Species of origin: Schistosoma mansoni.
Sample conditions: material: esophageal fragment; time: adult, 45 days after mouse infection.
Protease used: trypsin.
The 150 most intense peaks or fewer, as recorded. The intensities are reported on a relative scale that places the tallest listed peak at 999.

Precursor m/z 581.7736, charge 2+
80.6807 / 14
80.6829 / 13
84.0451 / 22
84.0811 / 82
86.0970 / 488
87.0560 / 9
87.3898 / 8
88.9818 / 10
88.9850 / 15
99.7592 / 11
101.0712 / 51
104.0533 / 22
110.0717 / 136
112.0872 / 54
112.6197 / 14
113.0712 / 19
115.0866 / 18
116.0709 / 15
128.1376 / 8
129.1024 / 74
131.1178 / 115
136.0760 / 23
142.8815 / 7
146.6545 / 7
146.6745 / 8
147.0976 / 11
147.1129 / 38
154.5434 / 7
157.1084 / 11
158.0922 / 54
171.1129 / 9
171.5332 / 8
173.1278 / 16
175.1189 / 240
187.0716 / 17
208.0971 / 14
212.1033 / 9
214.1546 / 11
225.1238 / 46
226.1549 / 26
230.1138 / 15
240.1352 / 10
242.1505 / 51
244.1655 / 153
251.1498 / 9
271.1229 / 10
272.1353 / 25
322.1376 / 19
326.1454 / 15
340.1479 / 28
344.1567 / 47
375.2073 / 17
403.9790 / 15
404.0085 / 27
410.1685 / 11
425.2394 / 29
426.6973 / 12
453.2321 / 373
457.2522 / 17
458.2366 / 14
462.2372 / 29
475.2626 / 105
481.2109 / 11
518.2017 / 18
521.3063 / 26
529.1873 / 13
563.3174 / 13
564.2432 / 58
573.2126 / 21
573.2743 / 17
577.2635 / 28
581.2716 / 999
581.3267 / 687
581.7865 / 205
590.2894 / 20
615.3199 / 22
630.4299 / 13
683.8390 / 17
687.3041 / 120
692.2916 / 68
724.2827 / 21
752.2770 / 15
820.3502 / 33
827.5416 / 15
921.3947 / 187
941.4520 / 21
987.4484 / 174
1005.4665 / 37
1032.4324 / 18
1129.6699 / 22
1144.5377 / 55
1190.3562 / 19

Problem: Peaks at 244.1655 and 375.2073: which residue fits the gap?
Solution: Taking the difference yields 131.0418, in agreement with methionine (M), residue mass 131.0405.

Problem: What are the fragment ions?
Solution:
imm. Q-NH3: 84.0451
imm. K-NH3: 84.0811
imm. L/I: 86.0970
imm. Q: 101.0712
imm. M: 104.0533
y1-H2O: 129.1024
y1: 147.1129
a2: 214.1546
b2-NH3: 225.1238
y2-H2O: 226.1549
b2: 242.1505
y2: 244.1655
y3: 375.2073
y4: 462.2372
y5: 577.2635
y6: 692.2916
y7: 820.3502
y8: 921.3947
y9-NH3: 1032.4324

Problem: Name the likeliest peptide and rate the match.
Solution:
1. LQTQDDSMPK [near certain]

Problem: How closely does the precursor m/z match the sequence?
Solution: Theoretical m/z 581.7741; mass error -0.8 ppm.

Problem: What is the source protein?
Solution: non-specific serine/threonine protein kinase (A0A3Q0KEX1), residues 42 to 51.